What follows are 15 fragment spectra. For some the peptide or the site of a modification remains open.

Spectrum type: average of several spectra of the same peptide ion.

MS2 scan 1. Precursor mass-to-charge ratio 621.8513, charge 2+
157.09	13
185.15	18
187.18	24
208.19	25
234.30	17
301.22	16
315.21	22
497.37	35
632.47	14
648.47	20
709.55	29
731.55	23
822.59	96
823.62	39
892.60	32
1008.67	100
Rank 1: AYVSNLVAHLR [90%]
What each peak is: 157.09 is y_1-H2O; 648.47 is b_6; 822.59 is y_7; 823.62 is y_7 13C; 892.60 is y_8-NH3; 1008.67 is y_9

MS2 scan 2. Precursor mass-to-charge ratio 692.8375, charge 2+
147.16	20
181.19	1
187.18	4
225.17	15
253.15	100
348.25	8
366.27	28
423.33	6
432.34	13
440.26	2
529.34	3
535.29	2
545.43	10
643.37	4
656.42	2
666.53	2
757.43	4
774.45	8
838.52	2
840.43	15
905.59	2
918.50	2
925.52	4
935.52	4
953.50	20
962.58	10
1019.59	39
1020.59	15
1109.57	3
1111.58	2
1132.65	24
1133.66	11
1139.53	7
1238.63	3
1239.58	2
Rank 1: DHLGGMNDLWVK [99%]
What each peak is: 147.16 is y_1; 225.17 is a_2; 253.15 is b_2; 348.25 is b_3-H2O; 366.27 is b_3; 423.33 is b_4; 432.34 is y_3; 545.43 is y_4; 643.37 is y_5-NH3; 757.43 is y_6-NH3; 774.45 is y_6; 840.43 is b_8; 905.59 is y_7; 925.52 is a_9; 935.52 is b_9-H2O; 953.50 is b_9; 962.58 is y_8; 1019.59 is y_9; 1020.59 is y_9 13C; 1111.58 is a_10; 1132.65 is y_10; 1133.66 is y_10 13C; 1139.53 is b_10; 1238.63 is b_11; 1239.58 is b_11 13C

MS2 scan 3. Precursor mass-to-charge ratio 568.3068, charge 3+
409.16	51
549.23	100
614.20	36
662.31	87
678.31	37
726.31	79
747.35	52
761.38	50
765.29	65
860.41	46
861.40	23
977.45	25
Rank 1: AAHLGVESIVIGM(ox)PHR [90%]
What each peak is: 409.16 is y_3; 549.23 is b_6; 678.31 is b_7; 726.31 is y_6; 747.35 is b_8-H2O; 765.29 is b_8; 860.41 is b_9-H2O; 861.40 is b_9-H2O 13C; 977.45 is b_10

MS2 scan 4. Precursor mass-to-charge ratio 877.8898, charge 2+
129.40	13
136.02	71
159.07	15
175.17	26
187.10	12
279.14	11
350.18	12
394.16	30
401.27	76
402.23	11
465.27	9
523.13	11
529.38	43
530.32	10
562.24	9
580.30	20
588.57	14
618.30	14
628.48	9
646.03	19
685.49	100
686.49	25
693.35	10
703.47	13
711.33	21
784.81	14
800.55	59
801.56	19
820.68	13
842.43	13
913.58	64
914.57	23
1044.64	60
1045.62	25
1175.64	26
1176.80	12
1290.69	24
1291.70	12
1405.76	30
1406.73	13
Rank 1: DAYDDMMLDGVKPER [99%]
What each peak is: 136.02 is imm Y; 159.07 is a_2; 175.17 is y_1; 187.10 is b_2; 350.18 is b_3; 401.27 is y_3; 402.23 is y_3 13C; 465.27 is b_4; 523.13 is y_9++; 529.38 is y_4; 530.32 is y_4 13C; 562.24 is b_5-H2O; 580.30 is b_5; 588.57 is y_10++; 628.48 is y_5; 646.03 is y_11++; 685.49 is y_6; 686.49 is y_6 13C; 693.35 is b_6-H2O; 703.47 is y_12++; 711.33 is b_6; 800.55 is y_7; 801.56 is y_7 13C; 820.68 is y_14++; 842.43 is b_7; 913.58 is y_8; 914.57 is y_8 13C; 1044.64 is y_9; 1045.62 is y_9 13C; 1175.64 is y_10; 1176.80 is y_10 13C; 1290.69 is y_11; 1291.70 is y_11 13C; 1405.76 is y_12; 1406.73 is y_12 13C

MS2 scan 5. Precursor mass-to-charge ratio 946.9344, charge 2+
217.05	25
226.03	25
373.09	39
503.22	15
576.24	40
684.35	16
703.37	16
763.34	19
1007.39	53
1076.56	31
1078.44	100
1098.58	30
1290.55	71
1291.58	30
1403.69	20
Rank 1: DTIC(cam)IVLADETC(cam)EEPK [90%]
What each peak is: 217.05 is b_2; 226.03 is y_2-H2O; 373.09 is y_3; 684.35 is b_6-H2O; 763.34 is y_6; 1007.39 is y_8; 1078.44 is y_9; 1290.55 is y_11; 1291.58 is y_11 13C; 1403.69 is y_12

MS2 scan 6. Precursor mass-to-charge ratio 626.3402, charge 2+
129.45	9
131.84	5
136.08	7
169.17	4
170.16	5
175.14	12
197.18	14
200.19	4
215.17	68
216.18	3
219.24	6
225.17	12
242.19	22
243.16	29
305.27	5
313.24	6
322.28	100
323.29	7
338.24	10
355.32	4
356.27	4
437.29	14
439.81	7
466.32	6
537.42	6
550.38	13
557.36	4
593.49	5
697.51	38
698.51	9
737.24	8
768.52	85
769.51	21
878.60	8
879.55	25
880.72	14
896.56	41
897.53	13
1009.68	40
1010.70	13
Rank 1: EILQAFLDFR [99%]
What each peak is: 175.14 is y_1; 215.17 is a_2; 225.17 is b_2-H2O; 243.16 is b_2; 305.27 is y_2-NH3; 322.28 is y_2; 338.24 is b_3-H2O; 356.27 is b_3; 437.29 is y_3; 439.81 is y_7-H2O++; 466.32 is b_4-H2O; 537.42 is b_5-H2O; 550.38 is y_4; 697.51 is y_5; 698.51 is y_5 13C; 768.52 is y_6; 769.51 is y_6 13C; 878.60 is y_7-H2O; 879.55 is y_7-NH3; 880.72 is y_7-NH3 13C; 896.56 is y_7; 897.53 is y_7 13C; 1009.68 is y_8; 1010.70 is y_8 13C

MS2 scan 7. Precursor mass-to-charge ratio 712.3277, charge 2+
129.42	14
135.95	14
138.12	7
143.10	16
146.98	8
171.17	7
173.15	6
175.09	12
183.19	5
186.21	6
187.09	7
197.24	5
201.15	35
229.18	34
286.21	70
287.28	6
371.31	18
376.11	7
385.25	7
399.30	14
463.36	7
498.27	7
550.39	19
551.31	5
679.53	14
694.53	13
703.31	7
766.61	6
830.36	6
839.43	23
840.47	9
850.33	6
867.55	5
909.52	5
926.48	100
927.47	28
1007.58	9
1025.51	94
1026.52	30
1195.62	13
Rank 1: DLGIVSC(cam)ESSNSR [99%]
What each peak is: 175.09 is y_1; 201.15 is a_2; 229.18 is b_2; 286.21 is b_3; 371.31 is a_4; 399.30 is b_4; 463.36 is y_4; 498.27 is b_5; 550.39 is y_5; 551.31 is y_5 13C; 679.53 is y_6; 703.31 is precursor-H2O++; 839.43 is y_7; 840.47 is y_7 13C; 909.52 is y_8-NH3; 926.48 is y_8; 927.47 is y_8 13C; 1007.58 is y_9-H2O; 1025.51 is y_9; 1026.52 is y_9 13C; 1195.62 is y_11

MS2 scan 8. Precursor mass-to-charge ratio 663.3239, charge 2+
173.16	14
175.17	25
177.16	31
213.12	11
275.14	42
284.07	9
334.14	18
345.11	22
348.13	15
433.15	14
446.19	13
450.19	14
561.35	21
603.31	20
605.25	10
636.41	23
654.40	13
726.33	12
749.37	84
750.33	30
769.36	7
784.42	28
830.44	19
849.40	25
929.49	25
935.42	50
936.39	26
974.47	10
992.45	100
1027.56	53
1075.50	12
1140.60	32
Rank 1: ADFGSVM(ox)DVLQK [90%]
What each peak is: 275.14 is y_2; 334.14 is b_3; 450.19 is a_5; 561.35 is y_10-H2O++; 654.40 is precursor-H2O++; 749.37 is y_6; 750.33 is y_6 13C; 830.44 is y_7-H2O; 935.42 is y_8; 936.39 is y_8 13C; 974.47 is y_9-H2O; 992.45 is y_9

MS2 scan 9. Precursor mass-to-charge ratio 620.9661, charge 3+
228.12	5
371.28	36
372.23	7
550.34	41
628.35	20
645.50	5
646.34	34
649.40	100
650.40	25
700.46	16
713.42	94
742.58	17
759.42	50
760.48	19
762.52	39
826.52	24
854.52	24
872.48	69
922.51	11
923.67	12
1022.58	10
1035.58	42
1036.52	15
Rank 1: EDTHYLLYIYDLM(ox)R [90%]
What each peak is: 228.12 is b_2-NH3; 550.34 is y_4; 628.35 is b_5-H2O; 646.34 is b_5; 713.42 is y_5; 759.42 is b_6; 760.48 is b_6 13C; 826.52 is y_6; 854.52 is b_7-H2O; 872.48 is b_7; 1035.58 is b_8; 1036.52 is b_8 13C

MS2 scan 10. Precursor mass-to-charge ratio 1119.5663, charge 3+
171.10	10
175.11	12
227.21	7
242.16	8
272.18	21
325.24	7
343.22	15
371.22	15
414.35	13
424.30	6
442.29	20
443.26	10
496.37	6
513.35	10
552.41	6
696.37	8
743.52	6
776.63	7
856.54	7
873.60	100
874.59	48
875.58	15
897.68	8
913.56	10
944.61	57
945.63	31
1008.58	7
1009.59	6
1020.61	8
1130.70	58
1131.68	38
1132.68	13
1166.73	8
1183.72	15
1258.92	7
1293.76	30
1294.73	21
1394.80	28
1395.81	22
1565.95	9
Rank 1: AVAEAVATEALGMHNAGQAGLTYWAPNINIFR [90%]
What each peak is: 171.10 is b_2; 175.11 is y_1; 242.16 is b_3; 343.22 is a_4; 371.22 is b_4; 414.35 is a_5; 424.30 is b_5-H2O; 442.29 is b_5; 513.35 is a_6; 776.63 is y_6; 856.54 is y_7-NH3; 873.60 is y_7; 874.59 is y_7 13C; 913.56 is b_10; 944.61 is y_8; 945.63 is y_8 13C; 1008.58 is b_11-H2O; 1130.70 is y_9; 1131.68 is y_9 13C; 1293.76 is y_10; 1294.73 is y_10 13C; 1394.80 is y_11; 1395.81 is y_11 13C

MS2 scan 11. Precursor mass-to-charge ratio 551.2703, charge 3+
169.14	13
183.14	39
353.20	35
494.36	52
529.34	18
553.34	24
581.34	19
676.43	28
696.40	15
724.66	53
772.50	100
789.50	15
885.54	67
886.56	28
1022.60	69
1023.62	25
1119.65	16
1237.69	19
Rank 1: ADEVSQHIYDFISK [90%]
What each peak is: 169.14 is b_2-H2O; 494.36 is y_4; 724.66 is y_12-H2O++; 772.50 is y_6; 885.54 is y_7; 886.56 is y_7 13C; 1022.60 is y_8; 1023.62 is y_8 13C; 1237.69 is y_10

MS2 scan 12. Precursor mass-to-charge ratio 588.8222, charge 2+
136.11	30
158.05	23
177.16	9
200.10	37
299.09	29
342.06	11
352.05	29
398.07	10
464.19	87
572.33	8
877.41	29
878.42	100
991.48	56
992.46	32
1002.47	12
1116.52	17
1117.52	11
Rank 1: ANLNNSVIGFK [90%]
What each peak is: 158.05 is a_2; 299.09 is b_3; 464.19 is y_4; 878.42 is y_8; 991.48 is y_9; 992.46 is y_9 13C; 1002.47 is a_10

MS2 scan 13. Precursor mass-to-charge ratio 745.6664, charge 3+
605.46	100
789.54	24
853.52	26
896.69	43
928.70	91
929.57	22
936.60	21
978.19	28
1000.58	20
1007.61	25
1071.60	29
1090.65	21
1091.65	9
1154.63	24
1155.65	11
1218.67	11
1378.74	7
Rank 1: DTVGQYESHM(ox)AFTM(ox)PGLYR [90%]
What each peak is: 605.46 is y_5; 853.52 is y_7; 1000.58 is y_8; 1071.60 is y_9; 1218.67 is y_10

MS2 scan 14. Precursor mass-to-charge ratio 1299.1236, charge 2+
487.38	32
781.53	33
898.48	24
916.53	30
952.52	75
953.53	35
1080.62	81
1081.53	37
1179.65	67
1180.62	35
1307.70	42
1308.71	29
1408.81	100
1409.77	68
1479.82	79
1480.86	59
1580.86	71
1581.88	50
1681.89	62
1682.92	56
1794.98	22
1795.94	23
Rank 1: AGDSTLEELTTATQVQGDYMPITR [90%]
What each peak is: 898.48 is b_9-H2O; 916.53 is b_9; 952.52 is y_8; 953.53 is y_8 13C; 1080.62 is y_9; 1081.53 is y_9 13C; 1179.65 is y_10; 1180.62 is y_10 13C; 1307.70 is y_11; 1308.71 is y_11 13C; 1408.81 is y_12; 1409.77 is y_12 13C; 1479.82 is y_13; 1480.86 is y_13 13C; 1580.86 is y_14; 1581.88 is y_14 13C; 1681.89 is y_15; 1682.92 is y_15 13C; 1794.98 is y_16; 1795.94 is y_16 13C

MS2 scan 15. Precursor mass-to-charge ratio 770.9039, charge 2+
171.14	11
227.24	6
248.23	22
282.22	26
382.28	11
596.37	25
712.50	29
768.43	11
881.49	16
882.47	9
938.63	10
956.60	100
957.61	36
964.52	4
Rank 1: EVALGDPFHVDITK [60%]; alternatively none of these [40%]
What each peak is: 248.23 is y_2; 282.22 is b_3-H2O; 712.50 is y_6; 938.63 is y_8-H2O or a_9; 956.60 is y_8; 957.61 is y_8 13C

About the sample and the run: The specimen is from Zea mays. Fragmentation used: HCD. The fragment scans are low resolution (about ±0.5 m/z).